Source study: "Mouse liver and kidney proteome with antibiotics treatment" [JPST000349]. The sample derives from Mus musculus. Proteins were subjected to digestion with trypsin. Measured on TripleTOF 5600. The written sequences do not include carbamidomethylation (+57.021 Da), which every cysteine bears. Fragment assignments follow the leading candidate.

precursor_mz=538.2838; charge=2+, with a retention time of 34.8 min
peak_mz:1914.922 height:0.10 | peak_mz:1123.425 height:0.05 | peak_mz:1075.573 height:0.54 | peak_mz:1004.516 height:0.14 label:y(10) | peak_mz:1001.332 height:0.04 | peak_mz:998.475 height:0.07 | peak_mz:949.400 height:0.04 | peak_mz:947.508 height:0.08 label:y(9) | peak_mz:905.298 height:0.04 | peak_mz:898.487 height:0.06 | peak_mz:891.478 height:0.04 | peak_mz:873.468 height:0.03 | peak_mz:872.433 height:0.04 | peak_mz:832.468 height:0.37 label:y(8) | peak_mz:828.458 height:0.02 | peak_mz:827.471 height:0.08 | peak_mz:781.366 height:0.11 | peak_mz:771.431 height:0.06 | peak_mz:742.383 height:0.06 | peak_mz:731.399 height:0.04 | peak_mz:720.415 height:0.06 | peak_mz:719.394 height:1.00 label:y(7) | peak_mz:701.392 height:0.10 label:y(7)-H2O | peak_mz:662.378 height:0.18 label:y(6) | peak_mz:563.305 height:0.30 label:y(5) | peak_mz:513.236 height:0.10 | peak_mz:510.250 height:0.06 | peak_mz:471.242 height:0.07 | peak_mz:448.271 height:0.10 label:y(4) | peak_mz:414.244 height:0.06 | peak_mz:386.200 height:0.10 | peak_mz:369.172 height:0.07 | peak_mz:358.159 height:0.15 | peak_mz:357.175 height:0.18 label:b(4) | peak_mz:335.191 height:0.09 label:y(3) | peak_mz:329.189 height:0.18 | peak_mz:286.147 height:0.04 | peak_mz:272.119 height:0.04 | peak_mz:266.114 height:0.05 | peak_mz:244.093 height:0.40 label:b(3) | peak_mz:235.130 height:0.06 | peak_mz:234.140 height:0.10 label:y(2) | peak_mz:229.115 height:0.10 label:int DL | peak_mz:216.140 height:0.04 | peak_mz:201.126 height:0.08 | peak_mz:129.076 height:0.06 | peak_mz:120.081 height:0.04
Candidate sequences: {"AGDLGVDLTSK": "very high, 99%"}
Modifications: none | Calculated mass: 1074.5557 Da | Bond coverage: 9 of 10 | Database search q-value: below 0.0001 | Protein match: Electron transfer flavoprotein subunit beta (Etfb, Q9DCW4) | Location: 211-221 | Taxon: Mus musculus | Observed mass: 1074.553 Da